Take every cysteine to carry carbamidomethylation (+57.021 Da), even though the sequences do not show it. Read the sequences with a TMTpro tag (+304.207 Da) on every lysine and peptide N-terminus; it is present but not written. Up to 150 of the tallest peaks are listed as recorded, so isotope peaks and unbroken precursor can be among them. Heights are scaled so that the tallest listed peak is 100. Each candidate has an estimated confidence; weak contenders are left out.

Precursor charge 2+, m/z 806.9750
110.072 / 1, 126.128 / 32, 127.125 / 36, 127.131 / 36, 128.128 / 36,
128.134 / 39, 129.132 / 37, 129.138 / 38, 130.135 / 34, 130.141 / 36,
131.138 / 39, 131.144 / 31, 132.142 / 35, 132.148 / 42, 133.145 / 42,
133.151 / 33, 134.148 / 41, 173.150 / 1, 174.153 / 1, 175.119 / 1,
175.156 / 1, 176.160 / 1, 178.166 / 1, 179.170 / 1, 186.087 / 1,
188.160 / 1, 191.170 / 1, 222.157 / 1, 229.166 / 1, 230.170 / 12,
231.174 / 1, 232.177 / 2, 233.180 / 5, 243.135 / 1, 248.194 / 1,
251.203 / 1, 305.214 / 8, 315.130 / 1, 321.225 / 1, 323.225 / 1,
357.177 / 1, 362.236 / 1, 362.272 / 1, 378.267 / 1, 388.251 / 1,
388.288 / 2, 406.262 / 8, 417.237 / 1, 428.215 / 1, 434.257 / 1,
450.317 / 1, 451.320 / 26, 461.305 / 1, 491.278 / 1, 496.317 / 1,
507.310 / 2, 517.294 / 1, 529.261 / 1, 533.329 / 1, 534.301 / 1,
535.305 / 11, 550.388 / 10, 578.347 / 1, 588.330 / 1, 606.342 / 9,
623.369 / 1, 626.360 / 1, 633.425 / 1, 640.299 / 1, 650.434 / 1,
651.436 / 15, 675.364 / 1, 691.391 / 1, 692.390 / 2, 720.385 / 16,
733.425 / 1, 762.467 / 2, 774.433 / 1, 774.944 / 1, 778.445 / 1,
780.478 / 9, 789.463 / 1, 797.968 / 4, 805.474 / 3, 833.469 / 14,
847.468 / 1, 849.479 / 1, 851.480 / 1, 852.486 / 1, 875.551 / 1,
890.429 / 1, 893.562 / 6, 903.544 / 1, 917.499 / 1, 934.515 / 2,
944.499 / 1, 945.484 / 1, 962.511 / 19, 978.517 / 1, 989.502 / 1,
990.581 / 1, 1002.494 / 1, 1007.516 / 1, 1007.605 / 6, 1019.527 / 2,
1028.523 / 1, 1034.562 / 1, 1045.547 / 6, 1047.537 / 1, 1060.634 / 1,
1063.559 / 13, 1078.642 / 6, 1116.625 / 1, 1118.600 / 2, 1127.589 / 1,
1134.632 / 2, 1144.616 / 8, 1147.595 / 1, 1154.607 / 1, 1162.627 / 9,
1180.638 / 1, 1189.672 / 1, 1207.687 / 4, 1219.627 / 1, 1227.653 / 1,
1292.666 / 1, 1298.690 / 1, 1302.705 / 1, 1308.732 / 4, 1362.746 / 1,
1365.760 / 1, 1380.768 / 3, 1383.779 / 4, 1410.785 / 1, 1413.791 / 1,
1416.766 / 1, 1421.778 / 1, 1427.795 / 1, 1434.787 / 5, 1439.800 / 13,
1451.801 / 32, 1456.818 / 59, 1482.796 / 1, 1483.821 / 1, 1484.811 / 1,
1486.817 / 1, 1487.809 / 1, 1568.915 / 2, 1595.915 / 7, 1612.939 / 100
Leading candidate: TEANLETVK [99%]
Chemical formula: C58[13C]14H123N13[15N]4O23 | Calculated mass: 1611.9329 Da | Mass error: +1.6 ppm | Intensity explained: 82% | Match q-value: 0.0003 | From protein: Deoxyribonuclease TATDN1 (TATDN1, A0A9F2WA51) | Location: 202-210 | Observed mass: 1611.935 Da | Order not shown by the fragments: none
What each peak is:
tag reporter: 126.128
tag reporter: 127.125
tag reporter: 127.131
tag reporter: 128.128
tag reporter: 128.134
tag reporter: 129.132
tag reporter: 129.138
tag reporter: 130.135
tag reporter: 130.141
tag reporter: 131.138
tag reporter: 131.144
tag reporter: 132.142
tag reporter: 132.148
tag reporter: 133.145
tag reporter: 133.151
tag reporter: 134.148
int AN: 186.087
int LE: 243.135
tag ion: 305.214
int EAN: 315.130
int NLE: 357.177
a1: 378.267
b1: 406.262
int EANL: 428.215
y1: 451.320
a2: 507.310
b2-H2O: 517.294
b2: 535.305
y2: 550.388
a3: 578.347
b3-H2O: 588.330
b3: 606.342
y3-H2O: 633.425
y3: 651.436
a4: 692.390
b4: 720.385
y4-H2O: 762.467
y4: 780.478
prec-H2O²⁺: 797.968
a5: 805.474
b5: 833.469
y5-H2O: 875.551
y5: 893.562
a6: 934.515
b6-H2O: 944.499
b6-NH3: 945.484
b6: 962.511
y6-NH3: 990.581
y6: 1007.605
b7-H2O: 1045.547
y7-H2O: 1060.634
b7: 1063.559
y7: 1078.642
a8: 1134.632
b8-H2O: 1144.616
b8: 1162.627
y8-H2O: 1189.672
y8: 1207.687
prec: 1612.939

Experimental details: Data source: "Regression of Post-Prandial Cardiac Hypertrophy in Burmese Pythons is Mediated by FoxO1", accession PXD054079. In terms of species, the sample is from Python bivittatus. Experimental condition: material: heart ventricle tissue; mixed: pooled feeding timepoints (TMT multiplex). The digest was prepared with trypsin. Recorded on Q Exactive HF-X. Multiply charged fragments may be listed at their singly charged m/z, since the data were charge-deconvoluted.